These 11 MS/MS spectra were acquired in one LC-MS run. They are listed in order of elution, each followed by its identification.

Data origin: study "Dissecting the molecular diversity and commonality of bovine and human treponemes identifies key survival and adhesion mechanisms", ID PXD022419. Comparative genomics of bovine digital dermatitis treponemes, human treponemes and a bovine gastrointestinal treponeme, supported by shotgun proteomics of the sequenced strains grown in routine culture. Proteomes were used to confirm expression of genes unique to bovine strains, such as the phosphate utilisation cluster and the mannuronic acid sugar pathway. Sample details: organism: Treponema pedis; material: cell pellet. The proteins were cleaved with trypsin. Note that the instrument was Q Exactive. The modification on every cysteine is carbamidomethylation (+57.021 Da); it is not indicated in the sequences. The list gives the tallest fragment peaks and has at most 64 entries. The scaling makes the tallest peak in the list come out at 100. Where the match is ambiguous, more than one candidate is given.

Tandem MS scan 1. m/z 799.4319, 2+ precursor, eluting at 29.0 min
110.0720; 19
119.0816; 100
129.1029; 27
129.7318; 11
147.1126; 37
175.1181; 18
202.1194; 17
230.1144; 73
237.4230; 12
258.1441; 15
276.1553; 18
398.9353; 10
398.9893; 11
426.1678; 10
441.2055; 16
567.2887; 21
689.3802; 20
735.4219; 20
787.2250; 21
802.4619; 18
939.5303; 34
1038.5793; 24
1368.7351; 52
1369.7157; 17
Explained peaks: {"110.0720": "immonium H", "129.1029": "y1-H2O", "147.1126": "y1", "202.1194": "a2", "230.1144": "b2", "258.1441": "y2-H2O", "276.1553": "y2", "441.2055": "b5-H2O", "689.3802": "y6", "802.4619": "y7", "939.5303": "y8", "1038.5793": "y9", "1368.7351": "y13"}
Call: TQGATTVHIGKDIEK
Probability correct: 0.99
Mods: none
Elemental formula: C68H116N20O24
Intensity explained: 60%
Order not fixed by the main ion series: T1-Q2, G3-T6, G10-I13

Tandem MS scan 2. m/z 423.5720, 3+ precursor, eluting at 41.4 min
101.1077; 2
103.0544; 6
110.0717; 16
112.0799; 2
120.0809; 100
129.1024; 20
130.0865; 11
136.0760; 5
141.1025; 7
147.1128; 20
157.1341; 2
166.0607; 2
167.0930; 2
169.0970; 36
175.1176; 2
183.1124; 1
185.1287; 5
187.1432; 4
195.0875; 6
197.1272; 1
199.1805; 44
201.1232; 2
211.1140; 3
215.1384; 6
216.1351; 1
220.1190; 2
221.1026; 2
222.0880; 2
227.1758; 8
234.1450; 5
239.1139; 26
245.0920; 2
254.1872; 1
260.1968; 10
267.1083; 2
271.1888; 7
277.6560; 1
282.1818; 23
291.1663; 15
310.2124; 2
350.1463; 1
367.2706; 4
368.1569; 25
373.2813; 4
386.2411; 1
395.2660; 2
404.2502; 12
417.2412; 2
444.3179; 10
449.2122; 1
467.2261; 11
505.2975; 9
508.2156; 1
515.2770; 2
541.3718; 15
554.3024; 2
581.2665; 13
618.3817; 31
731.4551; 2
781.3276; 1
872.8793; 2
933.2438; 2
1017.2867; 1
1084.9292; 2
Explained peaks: {"101.1077": "immonium K", "110.0717": "immonium H", "120.0809": "immonium F", "129.1024": "y1-H2O", "130.0865": "y1-NH3", "141.1025": "internal-PA-CO", "147.1128": "y1", "157.1341": "internal-AI-CO", "169.0970": "internal-PA", "185.1287": "internal-AI", "187.1432": "y3 2+", "199.1805": "internal-II-CO", "221.1026": "b2-H2O", "227.1758": "internal-II", "239.1139": "b2", "260.1968": "y2", "267.1083": "internal-HE", "271.1888": "y5 2+", "282.1818": "internal-PAI", "350.1463": "b3-H2O", "368.1569": "b3", "373.2813": "y3", "395.2660": "internal-PAII", "444.3179": "y4", "449.2122": "b4-H2O", "467.2261": "b4", "541.3718": "y5", "581.2665": "b5"}
Call: THEVNFPAIIK
Probability correct: 0.99
Mods: none
Elemental formula: C59H93N15O16
Intensity explained: 75%
Order not fixed by the main ion series: T1-H2

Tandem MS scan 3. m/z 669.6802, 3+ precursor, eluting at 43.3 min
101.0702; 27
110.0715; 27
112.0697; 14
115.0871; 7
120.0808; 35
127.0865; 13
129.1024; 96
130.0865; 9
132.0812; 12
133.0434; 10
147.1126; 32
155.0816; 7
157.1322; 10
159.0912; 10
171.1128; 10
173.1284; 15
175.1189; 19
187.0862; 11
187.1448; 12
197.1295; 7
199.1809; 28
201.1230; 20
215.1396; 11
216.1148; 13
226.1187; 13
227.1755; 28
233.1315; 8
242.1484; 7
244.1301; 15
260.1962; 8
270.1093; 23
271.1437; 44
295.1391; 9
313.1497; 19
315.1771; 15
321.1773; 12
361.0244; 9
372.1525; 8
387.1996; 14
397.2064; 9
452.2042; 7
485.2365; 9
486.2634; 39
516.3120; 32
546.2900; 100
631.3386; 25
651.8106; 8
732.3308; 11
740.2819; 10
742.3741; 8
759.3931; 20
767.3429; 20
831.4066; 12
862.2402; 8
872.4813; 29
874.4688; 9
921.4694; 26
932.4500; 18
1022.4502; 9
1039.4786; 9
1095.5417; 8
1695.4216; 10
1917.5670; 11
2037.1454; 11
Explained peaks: {"101.0702": "immonium Q", "120.0808": "immonium F", "129.1024": "y1-H2O", "130.0865": "y1-NH3", "147.1126": "y1", "260.1962": "y2", "452.2042": "b8-H2O 2+", "516.3120": "y5", "631.3386": "y6", "742.3741": "y7-NH3", "759.3931": "y7", "872.4813": "y8", "1022.4502": "b9"}
Call: NAKPEFSM[+15.9949]TLIQDGAQIK
Probability correct: 0.90
Mods: oxidation on M8
Elemental formula: C87H143N23O29S
Intensity explained: 29%
Order not fixed by the main ion series: N1-T9, G14-Q16

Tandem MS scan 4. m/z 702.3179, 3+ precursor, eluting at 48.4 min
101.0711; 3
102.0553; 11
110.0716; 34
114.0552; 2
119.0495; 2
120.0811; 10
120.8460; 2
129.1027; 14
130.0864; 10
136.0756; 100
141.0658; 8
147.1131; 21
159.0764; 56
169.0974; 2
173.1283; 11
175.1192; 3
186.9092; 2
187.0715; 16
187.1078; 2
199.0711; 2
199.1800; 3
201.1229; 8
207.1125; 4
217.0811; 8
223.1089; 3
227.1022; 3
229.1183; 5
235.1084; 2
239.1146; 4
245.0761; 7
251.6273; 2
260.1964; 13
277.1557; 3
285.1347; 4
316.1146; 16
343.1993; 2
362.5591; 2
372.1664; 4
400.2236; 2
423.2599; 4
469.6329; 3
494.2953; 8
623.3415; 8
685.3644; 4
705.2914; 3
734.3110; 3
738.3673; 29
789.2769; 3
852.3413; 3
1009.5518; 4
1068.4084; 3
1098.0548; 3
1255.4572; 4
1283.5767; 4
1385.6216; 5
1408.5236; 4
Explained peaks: {"102.0553": "immonium E", "110.0716": "immonium H", "120.0811": "immonium F", "129.1027": "y1-H2O", "130.0864": "y1-NH3", "136.0756": "immonium Y", "147.1131": "y1", "159.0764": "a2", "173.1283": "internal-SL-CO", "187.0715": "b2", "199.0711": "internal-SE-H2O", "201.1229": "internal-SL", "207.1125": "internal-AY-CO", "217.0811": "internal-SE", "229.1183": "internal-LD", "235.1084": "internal-AY", "239.1146": "internal-HT", "245.0761": "internal-DE", "260.1964": "y2", "277.1557": "internal-YL", "285.1347": "internal-FH", "316.1146": "internal-DEA", "372.1664": "internal-SFH", "423.2599": "y3", "494.2953": "y4", "623.3415": "y5", "738.3673": "y6"}
Call: DAYSFHTSEESLDEAYLK
Probability correct: 0.90
Mods: none
Elemental formula: C93H133N21O35
Intensity explained: 82%
Order not fixed by the main ion series: D1-A2, Y3-L12

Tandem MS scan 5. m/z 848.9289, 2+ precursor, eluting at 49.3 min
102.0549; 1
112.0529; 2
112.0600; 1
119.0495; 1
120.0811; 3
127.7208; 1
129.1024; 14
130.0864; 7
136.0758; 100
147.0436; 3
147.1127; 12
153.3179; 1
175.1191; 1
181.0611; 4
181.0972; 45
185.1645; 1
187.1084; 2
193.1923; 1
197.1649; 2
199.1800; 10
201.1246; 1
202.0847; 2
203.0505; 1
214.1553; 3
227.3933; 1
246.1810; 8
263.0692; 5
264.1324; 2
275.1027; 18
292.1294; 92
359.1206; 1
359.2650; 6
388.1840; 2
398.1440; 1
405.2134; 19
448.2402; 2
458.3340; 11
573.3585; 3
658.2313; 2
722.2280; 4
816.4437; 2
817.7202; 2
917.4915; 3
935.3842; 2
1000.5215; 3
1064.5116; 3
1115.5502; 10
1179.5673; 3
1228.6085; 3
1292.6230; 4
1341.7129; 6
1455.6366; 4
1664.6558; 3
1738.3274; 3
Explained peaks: {"102.0549": "immonium E", "129.1024": "y1-H2O", "130.0864": "y1-NH3", "136.0758": "immonium Y", "147.1127": "y1", "246.1810": "y2", "263.0692": "internal-DM[+15.9949]", "264.1324": "a2", "275.1027": "b2-NH3", "292.1294": "b2", "359.1206": "internal-NED", "359.2650": "y3", "388.1840": "b3-NH3", "405.2134": "b3", "458.3340": "y4", "573.3585": "y5", "816.4437": "y7", "917.4915": "y8", "1115.5502": "y10-CH4SO", "1179.5673": "y10"}
Call: YQLIDM[+15.9949]TNEDVLVK
Probability correct: 0.99
Mods: oxidation on M6
Elemental formula: C74H121N17O26S
Intensity explained: 71%
Order not fixed by the main ion series: Y1-Q2, D5-M6, N8-E9

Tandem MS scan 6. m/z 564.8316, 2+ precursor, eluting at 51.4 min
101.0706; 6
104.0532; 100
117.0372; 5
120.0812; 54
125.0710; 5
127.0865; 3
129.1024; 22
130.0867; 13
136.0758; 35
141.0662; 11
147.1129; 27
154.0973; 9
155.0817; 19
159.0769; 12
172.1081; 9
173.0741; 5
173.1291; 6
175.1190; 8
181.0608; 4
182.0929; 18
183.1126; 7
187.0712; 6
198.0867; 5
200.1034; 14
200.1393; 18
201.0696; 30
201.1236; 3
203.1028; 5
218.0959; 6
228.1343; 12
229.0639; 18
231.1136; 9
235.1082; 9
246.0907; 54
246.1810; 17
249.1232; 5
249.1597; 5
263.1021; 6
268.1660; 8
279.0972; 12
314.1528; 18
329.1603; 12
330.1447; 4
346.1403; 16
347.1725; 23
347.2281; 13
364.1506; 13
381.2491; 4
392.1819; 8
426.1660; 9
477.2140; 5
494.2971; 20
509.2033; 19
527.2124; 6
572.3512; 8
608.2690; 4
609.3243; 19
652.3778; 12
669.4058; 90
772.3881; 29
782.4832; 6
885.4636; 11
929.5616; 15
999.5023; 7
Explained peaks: {"101.0706": "a1", "120.0812": "immonium F", "172.1081": "a2", "175.1190": "y1", "182.0929": "b2-H2O", "200.1034": "b2", "268.1660": "internal-IPG", "329.1603": "b3-H2O", "330.1447": "b3-NH3", "347.1725": "b3", "381.2491": "internal-IPGI", "572.3512": "y5", "652.3778": "y6-NH3", "669.4058": "y6", "782.4832": "y7", "929.5616": "y8"}
Call: QAFIPGILNR
Probability correct: 0.99
Mods: none
Elemental formula: C52H85N15O13
Intensity explained: 29%
Order not fixed by the main ion series: Q1-A2, G6-N9
Looks chimeric with: MNIYDFTVK (2+, m/z 565.78): y1 147.1129, b2 246.0907, y2 246.1810, y3 347.2281, y4 494.2971, y5 609.3243, y6 772.3881

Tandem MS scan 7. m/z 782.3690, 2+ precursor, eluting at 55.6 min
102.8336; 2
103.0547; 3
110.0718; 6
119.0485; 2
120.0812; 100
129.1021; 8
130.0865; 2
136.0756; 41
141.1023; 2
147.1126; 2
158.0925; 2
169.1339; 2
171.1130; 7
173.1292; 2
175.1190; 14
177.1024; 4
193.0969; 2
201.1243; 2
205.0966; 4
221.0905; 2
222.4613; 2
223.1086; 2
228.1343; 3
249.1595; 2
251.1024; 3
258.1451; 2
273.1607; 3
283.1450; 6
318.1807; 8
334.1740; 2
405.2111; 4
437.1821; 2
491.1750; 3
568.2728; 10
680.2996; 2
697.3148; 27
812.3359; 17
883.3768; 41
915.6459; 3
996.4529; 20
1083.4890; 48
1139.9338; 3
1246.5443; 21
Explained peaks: {"120.0812": "immonium F", "136.0756": "immonium Y", "158.0925": "y1-NH3", "171.1130": "b2", "173.1292": "internal-SL-CO", "175.1190": "y1", "177.1024": "internal-GF-CO", "201.1243": "internal-SL", "205.0966": "internal-GF", "223.1086": "internal-YS-CO", "251.1024": "internal-YS", "318.1807": "b3", "405.2111": "y3", "568.2728": "b5", "680.2996": "y5-NH3", "697.3148": "y5", "812.3359": "y6", "883.3768": "y7", "996.4529": "b9", "1083.4890": "y9", "1246.5443": "y10"}
Call: LGFYSLADEYTER
Probability correct: 0.99
Mods: none
Elemental formula: C71H102N16O24
Intensity explained: 85%
Order not fixed by the main ion series: L1-G2, T11-E12

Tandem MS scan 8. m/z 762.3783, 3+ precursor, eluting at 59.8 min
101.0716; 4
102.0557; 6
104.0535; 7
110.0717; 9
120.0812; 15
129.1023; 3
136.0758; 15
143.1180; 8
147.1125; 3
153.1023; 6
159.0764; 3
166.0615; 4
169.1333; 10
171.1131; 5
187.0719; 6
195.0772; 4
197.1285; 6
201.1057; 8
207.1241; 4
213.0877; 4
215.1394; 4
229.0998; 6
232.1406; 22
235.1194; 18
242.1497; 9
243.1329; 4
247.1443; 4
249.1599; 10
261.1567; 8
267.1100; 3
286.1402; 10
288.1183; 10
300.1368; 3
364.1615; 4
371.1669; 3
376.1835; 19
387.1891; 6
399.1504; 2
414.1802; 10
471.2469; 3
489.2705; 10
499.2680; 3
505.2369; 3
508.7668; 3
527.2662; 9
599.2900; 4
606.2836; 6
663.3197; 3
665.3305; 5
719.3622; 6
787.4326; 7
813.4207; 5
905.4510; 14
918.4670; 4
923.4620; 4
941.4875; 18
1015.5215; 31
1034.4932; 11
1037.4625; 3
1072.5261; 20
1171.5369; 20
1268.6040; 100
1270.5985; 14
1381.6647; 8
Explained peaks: {"101.0716": "a2", "102.0557": "immonium E", "110.0717": "immonium H", "120.0812": "immonium F", "232.1406": "y2", "242.1497": "b3", "286.1402": "internal-GEV", "288.1183": "internal-ETG", "364.1615": "internal-PHE", "376.1835": "internal-EVF", "387.1891": "internal-TGEV", "489.2705": "internal-EVFI", "505.2369": "y5", "606.2836": "y6", "719.3622": "y7", "905.4510": "y8", "1034.4932": "y9", "1171.5369": "y10", "1268.6040": "y11", "1381.6647": "y12"}
Call: AGLETGEVFIPHEWLTASDGR
Probability correct: 0.99
Mods: none
Elemental formula: C102H153N27O33
Intensity explained: 49%
Order not fixed by the main ion series: A1-L3, E4-F9, A17-D19, G20-R21

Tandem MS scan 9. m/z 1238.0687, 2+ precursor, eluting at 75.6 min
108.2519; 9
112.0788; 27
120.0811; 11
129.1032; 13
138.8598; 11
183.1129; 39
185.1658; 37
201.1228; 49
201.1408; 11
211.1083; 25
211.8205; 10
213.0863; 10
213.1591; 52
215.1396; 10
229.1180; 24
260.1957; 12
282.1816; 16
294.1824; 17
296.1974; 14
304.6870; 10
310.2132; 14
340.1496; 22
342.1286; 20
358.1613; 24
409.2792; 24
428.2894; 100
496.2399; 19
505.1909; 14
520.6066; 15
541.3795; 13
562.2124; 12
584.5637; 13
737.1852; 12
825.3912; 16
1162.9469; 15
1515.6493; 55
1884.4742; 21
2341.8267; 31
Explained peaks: {"120.0811": "immonium F", "129.1032": "y1-H2O", "201.1228": "a2", "211.1083": "b2-H2O", "229.1180": "b2", "294.1824": "y2", "340.1496": "b3-H2O", "342.1286": "internal-PDE", "358.1613": "b3", "496.2399": "y4", "505.1909": "internal-PDEY", "825.3912": "y7", "1515.6493": "y12"}
Call: EVEVENFIPDEYWTLDSDFK
Probability correct: 0.90
Mods: none
Elemental formula: C114H159N23O39
Intensity explained: 37%
Order not fixed by the main ion series: E1-V2, V4-I8, P9-W13, T14-D16, S17-D18, F19-K20

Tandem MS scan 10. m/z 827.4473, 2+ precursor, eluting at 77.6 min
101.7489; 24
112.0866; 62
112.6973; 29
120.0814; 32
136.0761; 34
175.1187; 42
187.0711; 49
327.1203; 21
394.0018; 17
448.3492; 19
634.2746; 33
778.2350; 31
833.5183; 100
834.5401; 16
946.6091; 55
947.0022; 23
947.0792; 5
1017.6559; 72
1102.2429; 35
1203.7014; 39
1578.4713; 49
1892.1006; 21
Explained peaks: {"112.0866": "immonium R-NH3", "120.0814": "immonium F", "136.0761": "immonium Y", "175.1187": "y1", "187.0711": "b2", "833.5183": "y7", "946.6091": "y8", "1017.6559": "y9", "1203.7014": "y11"}
Call: ADTYDAAILFVSLVR
Probability correct: 0.90
Mods: none
Elemental formula: C76H120N18O23
Intensity explained: 60%
Order not fixed by the main ion series: A1-D2, T3-Y4, D5-A6, L9-V14

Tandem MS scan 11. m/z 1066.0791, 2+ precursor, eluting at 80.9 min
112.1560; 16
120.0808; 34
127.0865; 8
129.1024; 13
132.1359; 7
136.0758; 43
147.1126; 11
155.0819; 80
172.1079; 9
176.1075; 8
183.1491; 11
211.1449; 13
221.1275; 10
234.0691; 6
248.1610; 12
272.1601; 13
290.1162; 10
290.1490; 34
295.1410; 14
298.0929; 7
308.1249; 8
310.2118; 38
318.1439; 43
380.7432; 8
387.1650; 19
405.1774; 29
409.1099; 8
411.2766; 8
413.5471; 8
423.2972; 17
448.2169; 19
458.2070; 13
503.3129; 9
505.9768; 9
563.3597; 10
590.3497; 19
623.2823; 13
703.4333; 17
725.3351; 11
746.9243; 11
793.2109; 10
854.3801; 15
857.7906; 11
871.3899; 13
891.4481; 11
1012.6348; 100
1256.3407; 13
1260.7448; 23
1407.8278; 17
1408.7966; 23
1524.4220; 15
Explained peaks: {"120.0808": "immonium F", "129.1024": "y1-H2O", "136.0758": "immonium Y", "147.1126": "y1", "221.1275": "a2", "248.1610": "y2", "272.1601": "internal-ISA", "308.1249": "internal-GYS", "310.2118": "internal-PLV", "318.1439": "internal-PGY", "405.1774": "internal-PGYS", "423.2972": "internal-PLVI", "503.3129": "y5", "590.3497": "y6", "623.2823": "internal-PGYSAF", "703.4333": "y7", "871.3899": "b8", "1012.6348": "y10", "1260.7448": "y12", "1407.8278": "y13"}
Call: FTPGYSAFTFPLVISALATK
Probability correct: 0.90
Mods: none
Elemental formula: C104H155N21O27
Intensity explained: 52%
Order not fixed by the main ion series: F1-A7, T9-F10, P11-V13, A16-A18